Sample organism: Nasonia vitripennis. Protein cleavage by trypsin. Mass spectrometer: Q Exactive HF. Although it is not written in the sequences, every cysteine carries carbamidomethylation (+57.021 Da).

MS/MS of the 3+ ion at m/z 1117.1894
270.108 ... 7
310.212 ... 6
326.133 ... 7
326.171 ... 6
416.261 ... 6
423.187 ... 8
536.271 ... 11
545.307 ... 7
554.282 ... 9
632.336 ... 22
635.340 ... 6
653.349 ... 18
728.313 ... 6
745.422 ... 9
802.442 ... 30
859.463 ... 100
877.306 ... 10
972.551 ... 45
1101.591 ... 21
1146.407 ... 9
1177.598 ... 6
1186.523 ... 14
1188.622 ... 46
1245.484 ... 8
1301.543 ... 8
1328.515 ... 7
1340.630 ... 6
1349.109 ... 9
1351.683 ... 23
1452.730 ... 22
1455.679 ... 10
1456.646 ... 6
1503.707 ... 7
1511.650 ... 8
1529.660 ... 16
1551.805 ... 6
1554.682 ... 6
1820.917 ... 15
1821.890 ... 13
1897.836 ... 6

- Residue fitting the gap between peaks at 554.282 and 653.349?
  The spacing comes out at 99.067. That corresponds to valine (V), residue mass 99.068.

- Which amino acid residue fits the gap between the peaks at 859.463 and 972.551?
  Measured gap 113.088 versus residue mass 113.084: a match to leucine or isoleucine (L/I).

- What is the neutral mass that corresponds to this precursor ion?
  Multiplying (m/z − 1.00728) by 3 gives a neutral mass of 3348.546 Da.

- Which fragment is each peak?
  {"int. DPG": 270.108, "int. PLV": 310.212, "b3-H2O": 326.133, "int. DPL": 326.171, "y3": 416.261, "b4-H2O": 423.187, "b5-H2O": 536.271, "y4": 545.307, "b5": 554.282, "y5": 632.336, "b6-H2O": 635.340, "b6": 653.349, "y6": 745.422, "y7": 802.442, "y8": 859.463, "y9": 972.551, "y10": 1101.591, "y11": 1188.622, "y24²⁺": 1349.109, "y12": 1351.683, "y13": 1452.730, "y27²⁺": 1503.707, "b13-H2O": 1511.650, "b13": 1529.660, "y14": 1551.805, "y17": 1820.917, "b17": 1897.836}

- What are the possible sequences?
  #1 EVDPLVYNMSHEDPGDVTYSEIGGLSEQIR [99%]